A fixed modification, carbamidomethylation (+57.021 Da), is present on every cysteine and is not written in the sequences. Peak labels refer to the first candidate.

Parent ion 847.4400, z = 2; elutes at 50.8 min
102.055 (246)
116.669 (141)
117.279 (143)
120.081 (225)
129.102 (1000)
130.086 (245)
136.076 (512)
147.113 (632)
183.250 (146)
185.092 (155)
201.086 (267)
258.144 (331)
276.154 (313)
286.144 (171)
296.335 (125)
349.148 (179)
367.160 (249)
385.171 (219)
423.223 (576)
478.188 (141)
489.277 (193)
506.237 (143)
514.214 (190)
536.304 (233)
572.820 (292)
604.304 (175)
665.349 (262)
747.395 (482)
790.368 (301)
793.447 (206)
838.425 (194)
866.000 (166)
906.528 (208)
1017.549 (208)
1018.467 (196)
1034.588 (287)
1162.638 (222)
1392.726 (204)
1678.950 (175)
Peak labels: y1 +K = 147.11; y2 +E = 276.15; y3 +F = 423.22; y4 +L = 536.30; y5 +E = 665.35; y6 +K = 793.45; y7 +L = 906.53; y8 +Q = 1034.59; y9 +Q = 1162.64; y11 +TE = 1392.73; y12 2+ +T = 747.40; b2 +EA = 201.09; y1-H2O = 129.10; y1-NH3 = 130.09; y2-H2O = 258.14; y8-NH3 = 1017.55; y9-H2O 2+ = 572.82; b4-H2O = 385.17; b5-H2O = 514.21; a1 = 102.06; parent-H2O 2+ = 838.43; immonium F = 120.08
Candidate peptides: {"EATTEQQLKELFEK": "very strong, 99%"}
Theoretical neutral mass: 1692.8570 Da
Mass error: +5.0 ppm
Intensity explained: 68%
Bonds covered: 11 of 13
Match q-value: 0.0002
Protein: Betaine--homocysteine S-methyltransferase 1 (BHMT, Q93088)
Protein positions: 387-400
Stretches of unproven order: E1-A2, T4-E5

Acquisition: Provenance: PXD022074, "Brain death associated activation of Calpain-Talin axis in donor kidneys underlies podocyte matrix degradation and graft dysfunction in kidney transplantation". The sample is from Homo sapiens. The protease here was trypsin. The experiment used Q Exactive HF as its mass spectrometer.